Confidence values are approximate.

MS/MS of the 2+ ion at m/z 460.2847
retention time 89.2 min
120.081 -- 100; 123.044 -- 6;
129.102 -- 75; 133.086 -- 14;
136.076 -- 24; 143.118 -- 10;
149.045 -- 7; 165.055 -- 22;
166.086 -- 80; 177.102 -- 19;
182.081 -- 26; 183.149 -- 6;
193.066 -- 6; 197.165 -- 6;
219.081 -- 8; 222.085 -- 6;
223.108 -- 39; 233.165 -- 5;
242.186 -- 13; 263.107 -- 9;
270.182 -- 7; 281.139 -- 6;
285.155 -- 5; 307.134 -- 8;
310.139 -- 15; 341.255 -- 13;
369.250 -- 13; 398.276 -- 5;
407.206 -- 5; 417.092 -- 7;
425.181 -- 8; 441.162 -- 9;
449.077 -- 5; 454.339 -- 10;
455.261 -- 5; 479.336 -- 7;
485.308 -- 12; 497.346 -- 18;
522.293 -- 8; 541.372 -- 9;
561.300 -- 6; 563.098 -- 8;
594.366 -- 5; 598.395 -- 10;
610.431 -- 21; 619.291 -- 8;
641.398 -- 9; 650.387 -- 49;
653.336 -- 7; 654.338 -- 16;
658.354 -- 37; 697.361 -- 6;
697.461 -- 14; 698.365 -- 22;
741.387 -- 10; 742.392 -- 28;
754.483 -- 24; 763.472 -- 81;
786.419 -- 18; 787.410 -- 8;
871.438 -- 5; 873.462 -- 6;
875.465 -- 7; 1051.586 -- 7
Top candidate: GVIKVISGF
Estimated probability: 0.99
Competing matches: none in contention
Chemical formula: C44H74N10O11
Theoretical neutral mass: 918.5539 Da
Share of listed intensity explained: 54%
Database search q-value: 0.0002
Protein: Nucleolar complex protein 3 homolog (NOC3L, Q8WTT2)
Protein positions: 400-408
Peak identities:
166.086: y1
223.108: y2
310.139: y3
522.293: y5
650.387: y6
763.472: y7
270.182: b3
398.276: b4
497.346: b5
610.431: b6
697.461: b7
754.483: b8
479.336: b5-H2O
129.102: a2
242.186: a3
341.255: int(VIK)
454.339: int(IKVI)
120.081: imm F

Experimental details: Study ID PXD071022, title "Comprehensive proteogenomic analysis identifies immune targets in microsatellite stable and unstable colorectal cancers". Sample: Homo sapiens. The sample: material: primary tumor tissue (colon); clinical group: colorectal adenocarcinoma; extract: HLA class I peptides (W6/32 immunoprecipitation). Note that the peptides were measured with no protease digestion. Instrument for these spectra: Orbitrap Ascend.